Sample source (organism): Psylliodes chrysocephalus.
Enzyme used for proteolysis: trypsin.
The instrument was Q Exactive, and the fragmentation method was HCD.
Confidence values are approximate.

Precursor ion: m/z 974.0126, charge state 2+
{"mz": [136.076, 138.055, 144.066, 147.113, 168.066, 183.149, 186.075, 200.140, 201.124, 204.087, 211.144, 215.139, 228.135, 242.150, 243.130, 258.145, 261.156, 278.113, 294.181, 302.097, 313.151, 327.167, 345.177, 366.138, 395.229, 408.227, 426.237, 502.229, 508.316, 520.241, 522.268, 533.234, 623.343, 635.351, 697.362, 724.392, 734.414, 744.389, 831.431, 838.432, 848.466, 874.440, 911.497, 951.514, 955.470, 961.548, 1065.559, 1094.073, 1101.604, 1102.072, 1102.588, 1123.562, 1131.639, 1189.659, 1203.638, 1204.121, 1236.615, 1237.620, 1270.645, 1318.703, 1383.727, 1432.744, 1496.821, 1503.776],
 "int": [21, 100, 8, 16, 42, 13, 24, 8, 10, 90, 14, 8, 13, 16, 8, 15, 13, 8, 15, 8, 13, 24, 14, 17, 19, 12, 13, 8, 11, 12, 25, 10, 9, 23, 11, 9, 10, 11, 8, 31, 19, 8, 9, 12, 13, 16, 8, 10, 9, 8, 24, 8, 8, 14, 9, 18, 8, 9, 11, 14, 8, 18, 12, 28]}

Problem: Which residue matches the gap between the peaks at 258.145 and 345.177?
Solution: Gap 87.032: serine (S), residue mass 87.032.

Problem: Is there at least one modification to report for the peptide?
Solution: No, none to report.

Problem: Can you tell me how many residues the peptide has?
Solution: Length: 18 residues.

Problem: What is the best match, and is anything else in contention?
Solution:
1) SGISVANEDLLNVLNFNK 99%

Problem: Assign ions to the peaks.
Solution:
- y_1, 147.113
- b_3, 258.145
- y_2, 261.156
- b_4-H2O, 327.167
- b_4, 345.177
- y_3, 408.227
- b_5-H2O, 426.237
- y_4, 522.268
- y_5, 635.351
- y_6, 734.414
- y_7-NH3, 831.431
- y_7, 848.466
- y_8, 961.548
- y_10, 1189.659
- y_11, 1318.703
- y_12, 1432.744
- y_13, 1503.776

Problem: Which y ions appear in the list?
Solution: y1, y2, y3, y4, y5, y6, y7, y8, y10, y11, y12 and y13.